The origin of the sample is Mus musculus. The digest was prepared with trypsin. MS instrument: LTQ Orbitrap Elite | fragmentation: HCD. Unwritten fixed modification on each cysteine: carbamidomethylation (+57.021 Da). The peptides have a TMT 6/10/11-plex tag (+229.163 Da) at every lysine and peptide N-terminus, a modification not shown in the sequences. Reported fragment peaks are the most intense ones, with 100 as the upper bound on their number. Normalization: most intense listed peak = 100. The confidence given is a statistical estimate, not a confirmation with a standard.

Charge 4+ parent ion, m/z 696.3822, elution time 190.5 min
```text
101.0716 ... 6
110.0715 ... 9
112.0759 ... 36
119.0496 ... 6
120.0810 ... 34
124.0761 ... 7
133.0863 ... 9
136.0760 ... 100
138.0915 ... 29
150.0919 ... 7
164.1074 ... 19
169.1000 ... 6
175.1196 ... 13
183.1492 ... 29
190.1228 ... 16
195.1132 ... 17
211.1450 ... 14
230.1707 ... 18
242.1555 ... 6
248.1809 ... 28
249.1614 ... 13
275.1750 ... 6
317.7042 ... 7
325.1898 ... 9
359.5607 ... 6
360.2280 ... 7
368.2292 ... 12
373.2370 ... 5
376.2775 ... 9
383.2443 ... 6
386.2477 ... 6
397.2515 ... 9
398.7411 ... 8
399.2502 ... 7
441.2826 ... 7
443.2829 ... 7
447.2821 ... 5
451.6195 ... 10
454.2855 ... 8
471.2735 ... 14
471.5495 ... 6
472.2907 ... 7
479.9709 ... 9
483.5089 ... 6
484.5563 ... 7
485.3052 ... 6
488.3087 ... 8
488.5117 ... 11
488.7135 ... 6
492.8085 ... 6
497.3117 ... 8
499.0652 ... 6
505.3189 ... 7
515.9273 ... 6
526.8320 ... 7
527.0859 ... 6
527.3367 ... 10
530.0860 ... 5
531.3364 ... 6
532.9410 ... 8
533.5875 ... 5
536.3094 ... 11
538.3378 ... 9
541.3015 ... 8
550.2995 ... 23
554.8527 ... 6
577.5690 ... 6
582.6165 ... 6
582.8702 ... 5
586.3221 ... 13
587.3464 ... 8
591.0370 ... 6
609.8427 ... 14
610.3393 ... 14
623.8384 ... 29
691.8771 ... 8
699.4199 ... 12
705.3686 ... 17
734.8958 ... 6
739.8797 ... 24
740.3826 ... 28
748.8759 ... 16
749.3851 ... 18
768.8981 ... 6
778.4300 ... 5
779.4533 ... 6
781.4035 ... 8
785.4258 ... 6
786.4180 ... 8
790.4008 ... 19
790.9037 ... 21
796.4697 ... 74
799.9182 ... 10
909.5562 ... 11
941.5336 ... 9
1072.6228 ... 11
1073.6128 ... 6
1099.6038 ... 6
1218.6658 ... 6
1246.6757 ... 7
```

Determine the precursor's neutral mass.
Multiplying (m/z − 1.00728) by 4 gives a neutral mass of 2781.500 Da.

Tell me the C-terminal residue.
Arginine, written R.

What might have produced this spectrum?
TRELPDGTFYSTLYLPINSPLR (99%)

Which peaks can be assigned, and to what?
imm. Y at 136.0760 | y7+ at 796.4697 | imm. F at 120.0810 | b9++ at 623.8384 | internal LP-CO at 183.1492 | b11-NH3++ at 740.3826 | b11-H2O++ at 739.8797 | b8++ at 550.2995 | b12-NH3++ at 790.9037 | b12-H2O++ at 790.4008 | intact tag at 230.1707 | b10++ at 705.3686 | b11++ at 748.8759 | b6++ at 471.2735 | internal LP at 211.1450 | y1+ at 175.1196 | y5+ at 586.3221 | y3-NH3+ at 368.2292 | y6+ at 699.4199 | y8+ at 909.5562 | y9+ at 1072.6228 | internal PIN at 325.1898 | b6+ at 941.5336 | y7++ at 398.7411 | precursor-H2O++++ at 691.8771 | b8-H2O++ at 541.3015 | y4-H2O+ at 454.2855 | y4+ at 472.2907 | b9+ at 1246.6757 | y7-NH3+ at 779.4533 | b8+ at 1099.6038

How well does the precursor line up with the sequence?
m/z (calc) = 696.3799; error = +3.3 ppm.